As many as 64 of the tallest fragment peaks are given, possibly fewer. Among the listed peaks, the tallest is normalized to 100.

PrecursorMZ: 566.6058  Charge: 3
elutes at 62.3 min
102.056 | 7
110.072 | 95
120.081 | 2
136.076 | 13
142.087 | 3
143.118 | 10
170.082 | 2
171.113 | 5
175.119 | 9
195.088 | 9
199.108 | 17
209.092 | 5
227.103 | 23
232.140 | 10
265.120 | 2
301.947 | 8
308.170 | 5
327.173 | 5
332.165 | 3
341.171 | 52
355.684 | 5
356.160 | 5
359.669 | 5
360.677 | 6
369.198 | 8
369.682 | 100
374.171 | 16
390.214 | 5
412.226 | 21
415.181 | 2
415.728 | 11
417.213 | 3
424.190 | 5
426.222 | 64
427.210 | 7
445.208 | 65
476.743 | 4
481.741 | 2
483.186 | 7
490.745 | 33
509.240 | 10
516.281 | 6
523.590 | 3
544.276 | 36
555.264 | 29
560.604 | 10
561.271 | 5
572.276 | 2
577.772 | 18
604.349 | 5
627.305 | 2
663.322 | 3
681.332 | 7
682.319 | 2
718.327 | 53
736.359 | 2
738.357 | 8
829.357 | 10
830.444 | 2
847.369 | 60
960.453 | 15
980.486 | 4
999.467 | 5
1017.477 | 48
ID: GLNNWDVFAHENPGK (prob. 0.60)
Peak labels:
- 102.056: E immonium
- 110.072: H immonium
- 120.081: F immonium
- 143.118: a2
- 171.113: b2
- 332.165: y6-H2O^2
- 341.171: y6^2
- 490.745: y9-H2O^2
- 544.276: y5
- 560.604: precursor-H2O^3
- 577.772: b10^2
- 663.322: y6-H2O
- 681.332: y6
- 980.486: y9-H2O
- 999.467: b9-H2O
- 1017.477: b9
Probable co-eluting peptide: DTHEPTGEPETLWGK, 3+, precursor 566.27. Ions: y3 390.214, b4 483.186, y5 604.349, y7 830.444

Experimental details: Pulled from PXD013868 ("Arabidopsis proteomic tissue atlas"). Taxon: Arabidopsis thaliana. Experimental condition: strain: Columbia-0; genotype: wild type. The digesting enzyme was trypsin. Instrument and fragmentation method: Q Exactive HF, HCD.